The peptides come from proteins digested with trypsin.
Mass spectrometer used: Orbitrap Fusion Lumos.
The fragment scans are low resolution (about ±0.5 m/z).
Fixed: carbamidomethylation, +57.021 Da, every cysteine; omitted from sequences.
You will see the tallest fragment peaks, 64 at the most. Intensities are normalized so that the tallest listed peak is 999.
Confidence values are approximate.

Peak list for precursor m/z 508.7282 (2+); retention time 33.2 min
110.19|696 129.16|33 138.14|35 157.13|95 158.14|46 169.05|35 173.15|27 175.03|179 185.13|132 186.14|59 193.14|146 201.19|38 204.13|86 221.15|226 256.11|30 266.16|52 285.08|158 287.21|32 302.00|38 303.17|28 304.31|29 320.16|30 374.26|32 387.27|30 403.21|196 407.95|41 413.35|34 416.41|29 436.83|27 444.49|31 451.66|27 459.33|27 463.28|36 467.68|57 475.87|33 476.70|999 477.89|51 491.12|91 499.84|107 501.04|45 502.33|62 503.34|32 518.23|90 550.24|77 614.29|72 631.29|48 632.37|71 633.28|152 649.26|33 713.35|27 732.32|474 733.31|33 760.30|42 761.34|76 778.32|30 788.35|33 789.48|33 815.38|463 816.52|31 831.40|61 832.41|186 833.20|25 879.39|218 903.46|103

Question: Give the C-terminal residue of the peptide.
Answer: It is arginine (R).

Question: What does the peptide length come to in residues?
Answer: The peptide is 8 residues long.

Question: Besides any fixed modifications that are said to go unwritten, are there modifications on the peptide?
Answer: Yes. Present: oxidation on M2.

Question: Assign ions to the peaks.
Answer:
mz,ion
175.03,y(1)
403.21,y(3)
518.23,y(4)
633.28,y(5)
732.32,y(6)
879.39,y(7)
285.08,b(2)
614.29,b(5)
713.35,b(6)
157.13,y(1)-H2O
287.21,y(2)-NH3
499.84,precursor-H2O^2
733.31,y(6) 13C

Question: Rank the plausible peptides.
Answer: HM[Oxidation]VDDVER (0.99)

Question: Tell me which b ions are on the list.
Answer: b2, b5 and b6.

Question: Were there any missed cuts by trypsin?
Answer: No missed cleavages.

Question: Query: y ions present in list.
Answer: y1, y3, y4, y5, y6 and y7.